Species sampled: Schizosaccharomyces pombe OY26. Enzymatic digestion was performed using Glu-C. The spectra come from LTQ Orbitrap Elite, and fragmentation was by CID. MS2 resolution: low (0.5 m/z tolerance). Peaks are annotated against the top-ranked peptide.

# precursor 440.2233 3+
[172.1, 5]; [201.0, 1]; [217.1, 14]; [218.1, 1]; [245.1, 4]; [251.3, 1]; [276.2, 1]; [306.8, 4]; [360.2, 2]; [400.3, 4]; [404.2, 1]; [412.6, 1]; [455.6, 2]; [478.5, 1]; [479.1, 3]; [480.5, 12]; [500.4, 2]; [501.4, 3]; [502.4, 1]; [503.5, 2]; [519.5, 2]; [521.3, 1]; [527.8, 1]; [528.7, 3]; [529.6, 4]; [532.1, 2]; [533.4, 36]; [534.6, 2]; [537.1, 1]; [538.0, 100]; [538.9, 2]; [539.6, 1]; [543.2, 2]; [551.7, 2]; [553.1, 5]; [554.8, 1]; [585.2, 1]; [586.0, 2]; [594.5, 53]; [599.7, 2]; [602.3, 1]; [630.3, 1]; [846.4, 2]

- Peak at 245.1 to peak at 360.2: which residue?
  That is a gap of 115.1, so it matches aspartate (D) (residue mass 115.0).

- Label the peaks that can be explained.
  501.4 y4, 480.5 y8++, 538.0 y9++, 594.5 y10++, 245.1 b2, 360.2 b3, 306.8 y5-H2O++, 528.7 y9-H2O++, 217.1 a2, 502.4 y4 13C

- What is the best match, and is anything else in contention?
  * MLDLSEEPKKE, confident, 99%

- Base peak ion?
  m/z: 538.0 | Ion: y9++ | Description: the last 9 residues (DLSEEPKKE), charge 2+

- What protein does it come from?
  Fructose-bisphosphate aldolase (fba1, P36580), residues 141 to 151.

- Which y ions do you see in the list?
  y4, y8, y9 and y10.